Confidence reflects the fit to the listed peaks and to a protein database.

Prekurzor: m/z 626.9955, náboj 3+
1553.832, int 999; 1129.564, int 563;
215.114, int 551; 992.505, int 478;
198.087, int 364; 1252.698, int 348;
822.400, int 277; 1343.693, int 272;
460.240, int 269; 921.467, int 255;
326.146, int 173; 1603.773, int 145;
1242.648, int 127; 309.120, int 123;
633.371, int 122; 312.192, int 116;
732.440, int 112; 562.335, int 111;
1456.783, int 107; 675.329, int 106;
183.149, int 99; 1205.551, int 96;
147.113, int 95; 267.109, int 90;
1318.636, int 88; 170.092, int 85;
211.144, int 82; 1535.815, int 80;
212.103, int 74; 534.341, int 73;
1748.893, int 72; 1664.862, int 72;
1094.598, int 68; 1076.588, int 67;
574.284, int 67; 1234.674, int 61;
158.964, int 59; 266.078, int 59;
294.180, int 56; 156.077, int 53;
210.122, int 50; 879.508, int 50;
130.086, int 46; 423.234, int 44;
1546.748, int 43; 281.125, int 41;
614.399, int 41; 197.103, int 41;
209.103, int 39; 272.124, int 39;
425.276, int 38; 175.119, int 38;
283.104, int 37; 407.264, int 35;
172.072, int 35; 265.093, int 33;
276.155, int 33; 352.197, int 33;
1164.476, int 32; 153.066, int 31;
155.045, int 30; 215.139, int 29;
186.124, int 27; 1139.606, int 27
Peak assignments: y1-NH3 at 130.086 | y1 at 147.113 | a2 at 170.092 | internal PI-CO at 183.149 | b2 at 198.087 | internal HA at 209.103 | internal PI at 211.144 | internal NP at 212.103 | internal IT at 215.139 | y2 at 276.155 | internal PIT-H2O at 294.180 | b3-NH3 at 309.120 | internal PIT at 312.192 | b3 at 326.146 | internal TLH at 352.197 | internal TLHA at 423.234 | internal PITL at 425.276 | y4 at 460.240 | internal PITLH at 562.335 | y5 at 574.284 | internal PITLHA at 633.371 | y6 at 675.329 | y7 at 822.400 | y8 at 921.467 | y9 at 992.505 | y10 at 1129.564 | y11 at 1242.648 | y12 at 1343.693 | y13 at 1456.783 | y14-H2O at 1535.815 | y14 at 1553.832 | y15-NH3 at 1664.862
Best candidate: [Delta:H(2)C(2)]-NGQPITLHAVFTNPSEK
Certainty: high
Error: +0.6 ppm | Matched intensity: 68% | Source protein: Uncharacterized protein (NVIE_003100, A0A060HCP5) | Location: 92-108 | Organism: Nitrososphaera viennensis | Measured neutral mass: 1877.965 Da

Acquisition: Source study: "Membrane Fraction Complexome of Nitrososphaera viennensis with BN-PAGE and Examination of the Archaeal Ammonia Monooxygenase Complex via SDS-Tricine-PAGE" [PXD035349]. Sample species: Nitrososphaera viennensis EN76. Conditions of this sample: strain: EN76; material: membrane fraction; medium: freshwater medium with ammonium chloride and pyruvate; setting: continuous bioreactor culture; extract: n-dodecyl-beta-D-maltoside solubilised membrane proteins, gel bands. Proteins were subjected to digestion with trypsin. Run on Q Exactive HF. Charge deconvolution was applied to those fragments whose charge was readable.